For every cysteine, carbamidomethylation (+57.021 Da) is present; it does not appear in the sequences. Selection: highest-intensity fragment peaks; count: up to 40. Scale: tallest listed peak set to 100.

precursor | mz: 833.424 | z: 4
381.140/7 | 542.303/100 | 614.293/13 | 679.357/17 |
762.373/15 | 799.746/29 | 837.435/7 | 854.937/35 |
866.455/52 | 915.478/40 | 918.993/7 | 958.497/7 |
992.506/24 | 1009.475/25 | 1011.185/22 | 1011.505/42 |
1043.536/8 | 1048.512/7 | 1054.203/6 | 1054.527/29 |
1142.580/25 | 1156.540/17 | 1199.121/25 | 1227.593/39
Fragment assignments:
y6	542.30
y7	679.36
y10	1009.48
y11	1156.54
y12	1227.59
y12++	614.29
y17++	854.94
y18++	918.99
y19++	992.51
y22++	1142.58
y23++	1199.12
y23+++	799.75
y24+++	837.44
y25+++	866.46
y26+++	915.48
y27+++	958.50
y29+++	1011.19
y30+++	1054.20
b20-H2O++	1043.54
Possible sequences: {"AVEGTEFSILNDAFKGPTLIAFSNEHPGAAAR": "near certain, 99%"}
Mods: none
Elemental formula: C149H228N40O47
Bond coverage: 16 of 31

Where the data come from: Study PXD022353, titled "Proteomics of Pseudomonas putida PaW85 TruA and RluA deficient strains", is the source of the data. Biological source: Pseudomonas putida KT2440. Experimental condition: strain: PaW85 (KT2440 isogenic); material: whole cells; genotype: truA deletion; medium: M9 glucose + casamino acids; time: mid-log phase. Peptides were generated by digestion with trypsin. Analysis was carried out on LTQ Orbitrap XL.